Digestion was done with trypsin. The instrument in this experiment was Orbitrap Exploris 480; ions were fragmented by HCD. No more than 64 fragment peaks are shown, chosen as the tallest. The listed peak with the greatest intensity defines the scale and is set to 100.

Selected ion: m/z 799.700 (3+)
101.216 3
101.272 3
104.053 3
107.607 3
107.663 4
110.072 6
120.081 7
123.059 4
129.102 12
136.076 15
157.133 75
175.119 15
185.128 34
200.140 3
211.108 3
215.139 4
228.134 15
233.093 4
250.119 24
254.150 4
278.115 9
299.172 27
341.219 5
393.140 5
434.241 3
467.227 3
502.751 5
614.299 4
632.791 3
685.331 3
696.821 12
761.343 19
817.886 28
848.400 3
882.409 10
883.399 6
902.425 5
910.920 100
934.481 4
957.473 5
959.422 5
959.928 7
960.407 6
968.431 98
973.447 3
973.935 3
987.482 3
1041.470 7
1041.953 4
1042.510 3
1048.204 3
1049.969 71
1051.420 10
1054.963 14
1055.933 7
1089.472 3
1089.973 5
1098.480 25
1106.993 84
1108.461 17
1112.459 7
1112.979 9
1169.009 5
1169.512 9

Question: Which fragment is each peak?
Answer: [(175.119, "y1 +R"), (467.227, "y3 +YE"), (614.299, "y4 +F"), (685.331, "y5 +A"), (848.400, "y6 +Y"), (502.751, "y7++ +R"), (632.791, "y9++ +ME"), (696.821, "y10++ +Q"), (761.343, "y11++ +E"), (817.886, "y12++ +I"), (882.409, "y13++ +E"), (910.920, "y14++ +G"), (968.431, "y15++ +D"), (1049.969, "y16++ +Y"), (1106.993, "y17++ +N"), (185.128, "b2 +AL"), (299.172, "b3 +N"), (959.422, "y15-H2O++"), (1098.480, "y17-NH3++"), (883.399, "b15-H2O++"), (157.133, "a2"), (200.140, "int. LN-CO"), (228.134, "int. LN"), (250.119, "int. NY-CO"), (278.115, "int. NY"), (393.140, "int. NYD"), (104.053, "M immonium"), (120.081, "F immonium"), (136.076, "Y immonium"), (959.928, "y15-H2O++ M+1")]

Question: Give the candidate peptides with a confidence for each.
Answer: ALNYDGEIEQMERYAFYER (prob. 99%)

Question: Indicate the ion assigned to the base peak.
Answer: The ion y14++ gives the peak at m/z 910.920; it corresponds to the last 14 residues (GEIEQMERYAFYER), charge 2+.

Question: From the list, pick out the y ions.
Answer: y1, y3, y4, y5, y6, y7, y9, y10, y11, y12, y13, y14, y15, y16 and y17.